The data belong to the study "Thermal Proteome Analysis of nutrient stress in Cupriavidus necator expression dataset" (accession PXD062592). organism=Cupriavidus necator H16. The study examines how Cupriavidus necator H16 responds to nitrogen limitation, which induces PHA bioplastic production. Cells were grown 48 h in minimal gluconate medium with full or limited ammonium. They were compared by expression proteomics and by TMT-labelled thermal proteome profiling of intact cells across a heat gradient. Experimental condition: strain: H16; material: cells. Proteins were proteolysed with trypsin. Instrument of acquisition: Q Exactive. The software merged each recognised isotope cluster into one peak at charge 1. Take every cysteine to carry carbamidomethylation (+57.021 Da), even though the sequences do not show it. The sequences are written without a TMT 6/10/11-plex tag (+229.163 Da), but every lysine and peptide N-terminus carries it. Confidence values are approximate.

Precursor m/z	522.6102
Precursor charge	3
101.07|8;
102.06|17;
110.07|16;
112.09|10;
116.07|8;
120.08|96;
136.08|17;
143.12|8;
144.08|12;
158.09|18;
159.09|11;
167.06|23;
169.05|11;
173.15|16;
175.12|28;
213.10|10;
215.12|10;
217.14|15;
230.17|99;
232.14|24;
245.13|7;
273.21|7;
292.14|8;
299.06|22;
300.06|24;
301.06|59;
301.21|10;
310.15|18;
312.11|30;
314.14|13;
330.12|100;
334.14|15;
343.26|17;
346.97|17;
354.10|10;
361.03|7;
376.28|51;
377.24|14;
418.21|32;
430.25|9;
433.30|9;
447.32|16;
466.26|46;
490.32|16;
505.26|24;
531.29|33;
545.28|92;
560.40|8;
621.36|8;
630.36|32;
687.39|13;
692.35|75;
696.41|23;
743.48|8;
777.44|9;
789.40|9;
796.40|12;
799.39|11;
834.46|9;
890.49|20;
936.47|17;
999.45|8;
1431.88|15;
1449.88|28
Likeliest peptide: AEDFPFVLGEGR
Reliability: confident
Not ruled out: none found
Modifications: only the fixed ones | Elemental formula: C69[13C]4H109N16[15N]O21 | Precursor mass error: -0.0 ppm | Bonds covered: 10 of 11
Assignments: 102.06 E immonium, 112.09 R-NH3 immonium, 120.08 F immonium, 158.09 y(1)-NH3, 175.12 y(1), 215.12 y(2)-NH3, 230.17 whole tag, 232.14 y(2), 273.21 a(1), 301.21 b(1), 418.21 y(4), 430.25 b(2), 531.29 y(5), 545.28 b(3), 630.36 y(6), 692.35 b(4), 789.40 b(5), 936.47 b(6)